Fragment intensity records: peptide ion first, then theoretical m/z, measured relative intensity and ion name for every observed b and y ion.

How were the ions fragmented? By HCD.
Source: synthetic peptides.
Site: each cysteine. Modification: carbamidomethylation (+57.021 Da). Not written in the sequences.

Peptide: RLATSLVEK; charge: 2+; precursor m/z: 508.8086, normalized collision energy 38
```
147.113:41.0 [y1]
276.155:22.8 [y2]
341.230:1.4 [b3]
375.224:7.0 [y3]
442.277:2.9 [b4]
529.309:47.7 [b5]
642.393:100.0 [b6]
741.462:42.1 [b7]
870.504:25.0 [b8]
```

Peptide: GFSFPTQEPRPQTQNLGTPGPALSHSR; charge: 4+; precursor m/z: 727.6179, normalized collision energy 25
```
175.119:1.4 [y1]
205.097:0.5 [b2]
243.625:0.7 [y4²⁺]
262.151:1.7 [y2]
292.129:2.0 [b3]
384.212:16.1 [y7²⁺]
399.210:2.2 [y3]
412.722:3.4 [y8²⁺]
439.198:0.8 [b4]
461.249:100.0 [y9²⁺]
486.242:7.3 [y4]
511.773:6.1 [y10²⁺]
596.825:1.8 [y12²⁺]
599.326:4.1 [y5]
653.847:1.8 [y13²⁺]
670.363:2.2 [y6]
672.024:11.2 [y19³⁺]
715.038:2.0 [y20³⁺]
717.876:1.4 [y14²⁺]
757.724:4.3 [y21³⁺]
765.357:0.8 [b7]
767.416:8.7 [y7]
791.407:5.1 [y22³⁺]
801.389:3.5 [b14²⁺]
824.437:9.1 [y8]
858.410:5.8 [b15²⁺]
880.956:1.3 [y17²⁺]
894.399:4.0 [b8]
911.784:1.1 [b26³⁺]
914.952:2.8 [b16²⁺]
921.490:43.0 [y9]
943.463:5.2 [b17²⁺]
993.987:7.0 [b18²⁺]
1007.532:3.7 [y19²⁺]
1022.538:1.5 [y10]
1072.054:2.3 [y20²⁺]
1079.559:6.6 [y11]
```

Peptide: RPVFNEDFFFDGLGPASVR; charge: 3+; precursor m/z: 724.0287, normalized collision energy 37
```
175.119:14.4 [y1]
254.161:5.0 [b2]
265.158:9.9 [y5²⁺]
274.187:4.0 [y2]
293.669:1.9 [y6²⁺]
307.674:0.7 [b5²⁺]
353.230:6.6 [b3]
361.219:7.0 [y3]
372.195:2.0 [b6²⁺]
429.709:6.6 [b7²⁺]
432.257:8.2 [y4]
500.298:4.8 [b4]
503.243:3.1 [b8²⁺]
529.309:41.5 [y5]
576.777:2.0 [b9²⁺]
586.331:100.0 [y6]
614.341:7.6 [b5]
650.311:0.5 [b10²⁺]
699.415:13.5 [y7]
707.825:0.6 [b11²⁺]
743.383:7.6 [b6]
756.436:51.4 [y8]
858.410:87.2 [b7]
871.463:33.8 [y9]
1005.479:45.6 [b8]
1007.489:6.4 [y18²⁺]
1018.532:21.5 [y10]
1152.547:23.4 [b9]
1165.600:4.3 [y11]
1299.616:1.5 [b10]
1414.643:4.7 [b11]
1471.664:7.8 [b12]
1556.738:0.7 [y14]
```

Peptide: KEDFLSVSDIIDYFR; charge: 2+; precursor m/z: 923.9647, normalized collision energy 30
```
175.119:14.3 [y1]
258.145:16.7 [b2]
322.187:8.3 [y2]
373.172:38.1 [b3]
485.251:64.0 [y3]
520.240:22.7 [b4]
600.278:21.4 [y4]
633.324:49.8 [b5]
713.362:16.8 [y5]
720.356:16.3 [b6]
819.425:28.5 [b7]
826.446:32.8 [y6]
859.917:1.4 [y14²⁺]
906.457:10.9 [b8]
941.473:20.8 [y7]
1021.484:15.4 [b9]
1028.505:87.0 [y8]
1127.573:39.7 [y9]
1134.568:6.1 [b10]
1214.605:100.0 [y10]
1247.652:4.5 [b11]
1327.689:28.1 [y11]
1362.679:8.8 [b12]
1474.758:7.8 [y12]
```

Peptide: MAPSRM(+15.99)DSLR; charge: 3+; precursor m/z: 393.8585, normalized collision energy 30
```
175.119:21.1 [y1]
203.085:18.6 [b2]
288.203:3.2 [y2]
375.235:30.1 [y3]
397.203:2.3 [y6²⁺]
440.719:33.3 [y7²⁺]
489.245:100.0 [y8²⁺]
490.262:10.2 [y4]
524.764:29.0 [y9²⁺]
637.297:2.2 [y5]
```

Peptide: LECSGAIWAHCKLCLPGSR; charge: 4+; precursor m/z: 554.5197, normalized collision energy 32
```
175.119:15.8 [y1]
208.616:8.5 [y4²⁺]
243.134:49.2 [b2]
319.172:9.2 [y3]
403.165:6.8 [b3]
409.874:11.6 [y10³⁺]
416.225:81.3 [y4]
495.580:6.0 [y12³⁺]
533.275:20.6 [y13³⁺]
545.778:26.6 [y9²⁺]
575.961:8.0 [y15³⁺]
604.971:24.1 [y16³⁺]
614.308:63.3 [y10²⁺]
649.826:45.7 [y11²⁺]
658.315:42.9 [y17³⁺]
689.340:31.0 [y6]
742.866:100.0 [y12²⁺]
799.408:36.7 [y13²⁺]
802.424:26.9 [y7]
834.927:19.0 [y14²⁺]
863.437:55.3 [y15²⁺]
906.953:66.6 [y16²⁺]
930.519:13.8 [y8]
1090.550:19.9 [y9]
1298.646:7.6 [y11]
```

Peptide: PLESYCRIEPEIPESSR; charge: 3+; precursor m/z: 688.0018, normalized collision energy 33
```
175.119:5.2 [y1]
211.144:26.9 [b2]
262.151:1.0 [y2]
288.143:8.3 [y5²⁺]
340.187:11.9 [b3]
344.685:0.4 [y6²⁺]
349.183:11.3 [y3]
409.206:1.2 [y7²⁺]
427.219:2.2 [b4]
453.711:4.2 [b7²⁺]
457.733:2.5 [y8²⁺]
478.226:3.3 [y4]
510.253:1.8 [b8²⁺]
574.774:8.2 [b9²⁺]
575.278:44.9 [y5]
590.282:0.5 [b5]
623.300:1.6 [b10²⁺]
656.846:2.9 [y11²⁺]
687.822:5.1 [b11²⁺]
688.362:25.1 [y6]
736.862:6.6 [y12²⁺]
744.364:0.5 [b12²⁺]
817.405:2.7 [y7]
818.393:11.3 [y13²⁺]
861.909:44.9 [y14²⁺]
906.414:2.0 [b7]
914.458:29.5 [y8]
926.431:100.0 [y15²⁺]
982.973:55.5 [y16²⁺]
1019.498:0.9 [b8]
1043.500:3.7 [y9]
1148.541:8.0 [b9]
1156.584:2.8 [y10]
1374.636:4.0 [b11]
1487.720:0.4 [b12]
```

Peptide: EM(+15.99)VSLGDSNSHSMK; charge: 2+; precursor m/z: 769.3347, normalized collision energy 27
```
147.113:5.0 [y1]
277.085:42.7 [b2]
365.185:8.3 [y3]
376.154:13.5 [b3]
463.186:8.6 [b4]
502.244:5.7 [y4]
581.761:12.6 [y11²⁺]
589.276:6.4 [y5]
631.296:10.7 [y12²⁺]
704.813:5.1 [y13²⁺]
790.351:18.9 [y7]
905.378:14.3 [y8]
962.400:100.0 [y9]
1075.484:37.4 [y10]
1162.516:59.1 [y11]
1173.484:3.9 [b11]
1261.584:32.9 [y12]
```

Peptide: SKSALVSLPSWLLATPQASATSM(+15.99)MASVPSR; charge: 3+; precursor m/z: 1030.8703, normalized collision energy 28
```
175.119:28.9 [y1]
216.134:8.9 [b2]
262.151:6.5 [y2]
359.204:100.0 [y3]
458.272:10.4 [y4]
487.287:14.3 [b5]
545.304:16.8 [y5]
586.356:21.2 [b6]
616.341:10.0 [y6]
673.388:7.4 [b7]
768.861:53.0 [y15²⁺]
777.948:6.2 [b15²⁺]
786.472:34.7 [b8]
894.417:9.9 [y8]
911.445:6.4 [y18²⁺]
1082.497:28.5 [y10]
1153.534:24.0 [y11]
1156.636:12.8 [b11]
1240.566:29.8 [y12]
1269.720:18.6 [b12]
1311.603:23.4 [y13]
1382.804:7.4 [b13]
1439.662:8.9 [y14]
1536.714:48.4 [y15]
1554.889:14.4 [b15]
1708.799:9.6 [y17]
```

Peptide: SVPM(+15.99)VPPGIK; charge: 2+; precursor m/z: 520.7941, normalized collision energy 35
```
147.113:15.9 [y1]
187.108:7.3 [b2]
260.197:3.4 [y2]
284.160:2.9 [b3]
317.218:2.0 [y3]
414.271:6.3 [y4]
427.744:100.0 [y8²⁺]
511.324:59.2 [y5]
610.392:23.6 [y6]
757.428:11.4 [y7]
854.480:15.5 [y8]
```

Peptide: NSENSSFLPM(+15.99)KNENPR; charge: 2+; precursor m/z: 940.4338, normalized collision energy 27
```
202.082:9.0 [b2]
272.172:10.5 [y2]
331.125:7.3 [b3]
386.215:10.6 [y3]
532.200:10.7 [b5]
629.300:13.3 [y5]
766.300:7.2 [b7]
775.375:10.7 [y13²⁺]
839.896:16.2 [y14²⁺]
879.384:8.0 [b8]
883.412:12.4 [y15²⁺]
1001.483:100.0 [y8]
1114.567:16.8 [y9]
1261.636:15.5 [y10]
1348.668:19.1 [y11]
1435.700:10.2 [y12]
1494.653:7.7 [b13]
1549.743:8.9 [y13]
```

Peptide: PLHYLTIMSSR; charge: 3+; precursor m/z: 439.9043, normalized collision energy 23
```
174.605:0.1 [b3²⁺]
175.095:0.5 [y3²⁺]
175.119:1.9 [y1]
211.144:0.6 [b2]
240.615:10.7 [y4²⁺]
256.137:2.5 [b4²⁺]
262.151:3.9 [y2]
297.157:6.3 [y5²⁺]
312.679:9.1 [b5²⁺]
347.681:2.7 [y6²⁺]
348.203:6.8 [b3]
349.183:50.5 [y3]
363.203:17.6 [b6²⁺]
404.223:0.4 [y7²⁺]
419.745:4.2 [b7²⁺]
480.223:100.0 [y4]
485.265:0.9 [b8²⁺]
485.755:0.9 [y8²⁺]
511.266:14.7 [b4]
528.781:0.3 [b9²⁺]
554.284:1.1 [y9²⁺]
593.308:24.6 [y5]
610.826:1.2 [y10²⁺]
624.350:10.4 [b5]
694.355:20.6 [y6]
725.398:27.7 [b6]
807.439:0.8 [y7]
838.482:6.3 [b7]
969.523:0.2 [b8]
970.503:0.5 [y8]
```

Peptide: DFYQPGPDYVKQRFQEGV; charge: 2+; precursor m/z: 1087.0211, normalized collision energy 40
```
118.086:2.2 [y1]
175.108:4.9 [y2]
263.103:100.0 [b2]
426.166:19.1 [b3]
545.804:1.7 [y9²⁺]
554.225:1.4 [b4]
579.277:1.3 [y5]
627.336:4.1 [y10²⁺]
733.375:6.1 [y12²⁺]
735.378:21.0 [y6]
761.886:6.2 [y13²⁺]
810.412:10.4 [y14²⁺]
863.437:26.6 [y7]
991.532:47.7 [y8]
1090.600:22.1 [y9]
1253.664:35.9 [y10]
1368.691:3.0 [y11]
1465.743:3.9 [y12]
1522.765:2.6 [y13]
1619.818:1.7 [y14]
```